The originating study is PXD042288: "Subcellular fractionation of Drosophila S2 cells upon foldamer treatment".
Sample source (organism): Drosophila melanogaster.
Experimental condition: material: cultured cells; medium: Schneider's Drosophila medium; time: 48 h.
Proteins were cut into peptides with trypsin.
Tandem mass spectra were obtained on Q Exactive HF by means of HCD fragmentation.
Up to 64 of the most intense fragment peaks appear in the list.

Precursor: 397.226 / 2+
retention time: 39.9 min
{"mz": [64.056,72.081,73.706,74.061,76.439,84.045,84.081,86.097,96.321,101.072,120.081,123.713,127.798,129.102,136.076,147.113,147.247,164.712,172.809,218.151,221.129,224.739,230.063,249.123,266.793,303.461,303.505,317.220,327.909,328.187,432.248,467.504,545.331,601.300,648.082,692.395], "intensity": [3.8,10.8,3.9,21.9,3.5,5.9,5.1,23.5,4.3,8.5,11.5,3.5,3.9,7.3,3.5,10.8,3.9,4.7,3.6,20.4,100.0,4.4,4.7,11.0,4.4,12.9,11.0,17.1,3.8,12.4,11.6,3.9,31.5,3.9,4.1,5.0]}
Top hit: TFLPSTK [95%]
Modifications: none
Chemical formula: C37H60N8O11
Explained intensity: 59%
Cleavages seen: 4 of 6
From protein: LD44720p (Dmel\CG7530, Q9VFG7)
Protein positions: 98-104
Fragment matches: 74.061: a1+; 84.081: Imm-K-NH3; 86.097: Imm-L/I; 120.081: Imm-F; 129.102: y1-H2O+; 147.113: y1+; 221.129: a2+; 249.123: b2+; 432.248: y4+; 545.331: y5+; 692.395: y6+